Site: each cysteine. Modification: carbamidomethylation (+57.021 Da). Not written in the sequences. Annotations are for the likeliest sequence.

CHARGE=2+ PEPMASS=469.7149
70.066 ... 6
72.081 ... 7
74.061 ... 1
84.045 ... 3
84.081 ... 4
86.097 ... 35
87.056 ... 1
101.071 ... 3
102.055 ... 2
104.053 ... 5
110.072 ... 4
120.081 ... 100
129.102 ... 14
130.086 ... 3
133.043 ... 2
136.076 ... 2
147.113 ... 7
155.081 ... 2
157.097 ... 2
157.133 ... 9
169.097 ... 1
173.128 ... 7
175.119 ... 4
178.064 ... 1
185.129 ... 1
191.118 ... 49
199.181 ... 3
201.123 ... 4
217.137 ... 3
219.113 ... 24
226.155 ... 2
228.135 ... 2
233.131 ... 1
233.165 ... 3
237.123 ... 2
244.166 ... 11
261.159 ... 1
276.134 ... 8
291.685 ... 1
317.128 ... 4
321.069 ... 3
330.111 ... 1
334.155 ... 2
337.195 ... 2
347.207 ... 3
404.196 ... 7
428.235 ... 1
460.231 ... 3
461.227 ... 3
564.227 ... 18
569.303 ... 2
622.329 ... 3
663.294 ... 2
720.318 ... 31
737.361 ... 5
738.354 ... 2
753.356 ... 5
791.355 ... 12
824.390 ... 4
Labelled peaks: 147.113 = y1 | 244.166 = y2 | 404.196 = y3 | 564.227 = y4 | 663.294 = y5 | 720.318 = y6 | 791.355 = y7 | 219.113 = b2 | 276.134 = b3 | 129.102 = y1-18 | 130.086 = y1-17 | 226.155 = y2-18 | 191.118 = a2 | 157.097 = GV internal | 228.135 = AGV internal | 317.128 = GVC internal | 321.069 = CC internal | 70.066 = imm P | 72.081 = imm V | 84.081 = imm K-17 | 120.081 = imm F | 133.043 = imm C(cam)
Best hit: FAGVCCPK
ID confidence: 0.99
Calculated mass: 937.4150 Da
Share of listed intensity explained: 70%

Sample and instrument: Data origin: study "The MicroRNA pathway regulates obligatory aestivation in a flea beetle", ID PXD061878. The sample was obtained from Psylliodes chrysocephalus. Experimental condition: material: whole body, adult females (pool of 4). Digestion of the proteins employed trypsin. Mass spectrometer: Q Exactive. Fragmentation method: HCD.